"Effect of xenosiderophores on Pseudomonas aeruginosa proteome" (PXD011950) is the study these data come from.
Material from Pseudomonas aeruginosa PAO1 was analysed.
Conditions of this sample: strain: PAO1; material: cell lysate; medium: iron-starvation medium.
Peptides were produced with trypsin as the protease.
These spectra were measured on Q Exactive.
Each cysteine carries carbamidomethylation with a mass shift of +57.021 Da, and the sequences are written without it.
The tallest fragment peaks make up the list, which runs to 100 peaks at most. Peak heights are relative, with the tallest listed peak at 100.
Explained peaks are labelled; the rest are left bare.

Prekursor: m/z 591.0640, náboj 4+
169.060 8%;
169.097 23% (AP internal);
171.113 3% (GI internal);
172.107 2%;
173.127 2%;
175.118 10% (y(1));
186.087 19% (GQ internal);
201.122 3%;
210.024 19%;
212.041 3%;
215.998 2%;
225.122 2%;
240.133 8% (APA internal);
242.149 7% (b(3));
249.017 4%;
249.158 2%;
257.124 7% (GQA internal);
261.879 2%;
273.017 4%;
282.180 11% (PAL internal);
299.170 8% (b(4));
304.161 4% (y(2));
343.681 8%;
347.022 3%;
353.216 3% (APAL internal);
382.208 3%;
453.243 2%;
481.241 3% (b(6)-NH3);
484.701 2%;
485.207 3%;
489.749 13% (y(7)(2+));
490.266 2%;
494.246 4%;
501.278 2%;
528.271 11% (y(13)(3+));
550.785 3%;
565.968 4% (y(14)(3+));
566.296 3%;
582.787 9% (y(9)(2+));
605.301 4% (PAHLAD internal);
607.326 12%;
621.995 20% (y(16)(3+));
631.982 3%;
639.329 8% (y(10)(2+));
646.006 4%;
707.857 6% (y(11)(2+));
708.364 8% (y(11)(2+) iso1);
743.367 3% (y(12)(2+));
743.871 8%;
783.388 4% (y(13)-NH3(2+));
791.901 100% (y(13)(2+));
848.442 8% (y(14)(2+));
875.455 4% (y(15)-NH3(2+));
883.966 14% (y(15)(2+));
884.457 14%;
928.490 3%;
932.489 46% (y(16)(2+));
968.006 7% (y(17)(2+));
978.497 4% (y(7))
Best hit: AGIGQAPALPAHLADLFEREER, very high, 99%
PTMs: none
Elemental formula: C104H165N31O32
Theoretical neutral mass: 2360.2237 Da
Error: +1.4 ppm
Intensity explained: 74%
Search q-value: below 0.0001
Source protein: Threonine synthase (thrC, P29363)
Neutral mass: 2360.227 Da
Stretches of unproven order: A1-I3, A14-D15, L16-E20